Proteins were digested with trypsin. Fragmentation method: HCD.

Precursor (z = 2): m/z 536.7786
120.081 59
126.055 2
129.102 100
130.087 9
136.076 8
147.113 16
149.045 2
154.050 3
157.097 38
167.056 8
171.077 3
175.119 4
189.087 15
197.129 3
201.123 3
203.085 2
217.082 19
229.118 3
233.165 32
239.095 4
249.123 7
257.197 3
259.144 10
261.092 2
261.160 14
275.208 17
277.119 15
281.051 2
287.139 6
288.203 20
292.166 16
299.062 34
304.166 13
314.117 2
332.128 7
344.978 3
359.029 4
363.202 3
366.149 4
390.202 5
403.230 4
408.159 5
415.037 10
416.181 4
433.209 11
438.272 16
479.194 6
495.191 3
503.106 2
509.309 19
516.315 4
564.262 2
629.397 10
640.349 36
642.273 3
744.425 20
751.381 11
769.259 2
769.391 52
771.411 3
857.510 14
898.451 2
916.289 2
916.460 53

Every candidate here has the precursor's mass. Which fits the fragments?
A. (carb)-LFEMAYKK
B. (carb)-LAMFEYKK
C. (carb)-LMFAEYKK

Select A ((carb)-LFEMAYKK). Count of matched b and y ions: 10 for A, 5 for B and 5 for C.

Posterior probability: 0.99
Fragment annotation: imm F at 120.081; a1 at 129.102; y1-NH3 at 130.087; imm Y at 136.076; y1 at 147.113; b1 at 157.097; internal MA at 203.085; internal FE-CO at 249.123; y2-H2O at 257.197; internal EM at 261.092; y2 at 275.208; internal FE at 277.119; internal YK at 292.166; b2 at 304.166; internal EMA-H2O at 314.117; internal EMA at 332.128; internal AYK at 363.202; internal MAY at 366.149; internal FEM at 408.159; b3 at 433.209; y3 at 438.272; internal FEMA at 479.194; internal EMAY at 495.191; y4 at 509.309; y5 at 640.349; y6-H2O at 751.381; y6 at 769.391; y7-H2O at 898.451; y7 at 916.460